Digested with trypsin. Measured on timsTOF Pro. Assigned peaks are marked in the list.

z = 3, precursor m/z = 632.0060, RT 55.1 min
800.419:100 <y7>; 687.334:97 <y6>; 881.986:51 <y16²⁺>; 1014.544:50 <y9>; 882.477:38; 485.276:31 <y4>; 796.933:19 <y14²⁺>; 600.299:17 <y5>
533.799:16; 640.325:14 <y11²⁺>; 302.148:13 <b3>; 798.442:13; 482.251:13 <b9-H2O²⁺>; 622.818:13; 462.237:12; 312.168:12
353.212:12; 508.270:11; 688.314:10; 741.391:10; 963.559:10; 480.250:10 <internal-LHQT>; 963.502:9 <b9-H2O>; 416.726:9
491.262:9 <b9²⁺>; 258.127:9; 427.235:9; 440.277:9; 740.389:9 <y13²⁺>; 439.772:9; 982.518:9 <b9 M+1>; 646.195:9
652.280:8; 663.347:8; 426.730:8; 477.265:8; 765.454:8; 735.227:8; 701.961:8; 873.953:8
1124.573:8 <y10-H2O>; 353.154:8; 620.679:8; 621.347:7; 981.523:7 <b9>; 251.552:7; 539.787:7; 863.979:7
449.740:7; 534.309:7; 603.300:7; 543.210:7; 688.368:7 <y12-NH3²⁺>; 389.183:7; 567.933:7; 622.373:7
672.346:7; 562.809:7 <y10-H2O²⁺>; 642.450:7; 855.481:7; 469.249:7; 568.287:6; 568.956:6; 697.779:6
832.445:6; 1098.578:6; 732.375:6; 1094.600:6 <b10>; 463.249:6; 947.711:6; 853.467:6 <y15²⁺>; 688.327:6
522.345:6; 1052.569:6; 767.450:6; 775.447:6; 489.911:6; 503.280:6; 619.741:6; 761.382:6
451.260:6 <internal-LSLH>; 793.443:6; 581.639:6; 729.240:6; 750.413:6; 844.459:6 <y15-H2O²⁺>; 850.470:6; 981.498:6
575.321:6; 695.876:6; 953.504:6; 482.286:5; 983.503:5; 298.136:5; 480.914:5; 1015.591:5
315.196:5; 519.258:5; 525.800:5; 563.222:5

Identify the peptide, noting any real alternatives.
MGLLSLHQTILSDVNPR 99%

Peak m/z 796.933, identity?
m/z 796.933: y14²⁺, the last 14 residues (LSLHQTILSDVNPR), charge 2+.

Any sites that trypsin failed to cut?
None present.

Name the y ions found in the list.
y4, y5, y6, y7, y9, y11, y13, y14, y15 and y16.

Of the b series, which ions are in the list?
b3, b9 and b10.